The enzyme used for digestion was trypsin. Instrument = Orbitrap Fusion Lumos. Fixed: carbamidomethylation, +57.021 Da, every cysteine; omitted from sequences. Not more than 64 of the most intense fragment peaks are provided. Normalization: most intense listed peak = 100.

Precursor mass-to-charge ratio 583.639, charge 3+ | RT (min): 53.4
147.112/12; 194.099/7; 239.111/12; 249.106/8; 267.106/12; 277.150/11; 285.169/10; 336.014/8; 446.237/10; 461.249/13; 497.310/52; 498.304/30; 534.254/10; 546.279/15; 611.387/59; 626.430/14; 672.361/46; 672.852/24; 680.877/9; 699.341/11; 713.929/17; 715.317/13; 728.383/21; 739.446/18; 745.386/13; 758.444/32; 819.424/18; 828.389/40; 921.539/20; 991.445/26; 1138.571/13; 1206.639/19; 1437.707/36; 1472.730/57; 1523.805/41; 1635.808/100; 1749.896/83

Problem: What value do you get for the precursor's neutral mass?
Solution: The expression (m/z − 1.00728) × 3 evaluates to 1747.895 Da.

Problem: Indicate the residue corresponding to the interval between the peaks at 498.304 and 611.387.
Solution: Observed 113.083, residue mass 113.084, matched to leucine or isoleucine (L/I).

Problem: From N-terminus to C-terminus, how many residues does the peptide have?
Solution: Length: 14 residues.

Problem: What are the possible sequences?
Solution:
1. LYEHGVEYFLHTIK, secure, 99%

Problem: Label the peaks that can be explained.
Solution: {"147.112": "y1", "498.304": "y4", "611.387": "y5", "758.444": "y6", "1206.639": "y10", "672.361": "y11²⁺", "1472.730": "y12", "1635.808": "y13", "277.150": "b2", "699.341": "b6", "828.389": "b7", "991.445": "b8", "239.111": "int(HT)", "267.106": "int(EH)"}

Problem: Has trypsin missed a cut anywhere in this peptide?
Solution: It has none.

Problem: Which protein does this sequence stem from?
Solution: vesicle-fusing ATPase (Vps4, Q9Y162), residues 32 to 45.